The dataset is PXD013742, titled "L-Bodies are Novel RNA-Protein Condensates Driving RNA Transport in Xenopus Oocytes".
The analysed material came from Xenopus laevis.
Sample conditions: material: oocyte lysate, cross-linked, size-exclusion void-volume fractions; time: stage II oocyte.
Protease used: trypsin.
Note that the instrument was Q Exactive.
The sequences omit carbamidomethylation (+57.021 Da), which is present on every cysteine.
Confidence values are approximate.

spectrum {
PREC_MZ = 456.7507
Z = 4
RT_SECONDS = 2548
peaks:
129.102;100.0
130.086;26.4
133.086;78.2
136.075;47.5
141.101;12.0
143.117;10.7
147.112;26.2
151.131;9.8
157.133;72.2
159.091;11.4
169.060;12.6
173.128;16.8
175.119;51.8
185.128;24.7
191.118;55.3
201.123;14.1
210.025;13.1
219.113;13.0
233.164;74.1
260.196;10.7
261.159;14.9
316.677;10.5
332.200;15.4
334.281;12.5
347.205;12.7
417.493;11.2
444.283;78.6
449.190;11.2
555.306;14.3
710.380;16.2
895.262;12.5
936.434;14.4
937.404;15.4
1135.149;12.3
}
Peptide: LAFLSGQFLHHEPSIK
Reliability: 0.90
PTMs: none
Elemental formula: C86H130N22O22
Error: +0.4 ppm
Share of listed intensity explained: 41%
Cleavages seen: 6 of 15
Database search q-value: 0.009
Source protein: Piwi-like protein 2 (piwil2.L, A0A1L8H225)
Position in protein: 929-944
Species: Xenopus laevis
Stretches of unproven order: L1-A2, L4-H10, H11-E12, P13-S14
Fragment assignments: 129.10 is y1-18; 130.09 is y1-17; 147.11 is y1; 157.13 is a2; 185.13 is b2; 260.20 is y2; 332.20 is b3; 444.28 is y4; 555.31 is y5-18; 710.38 is y6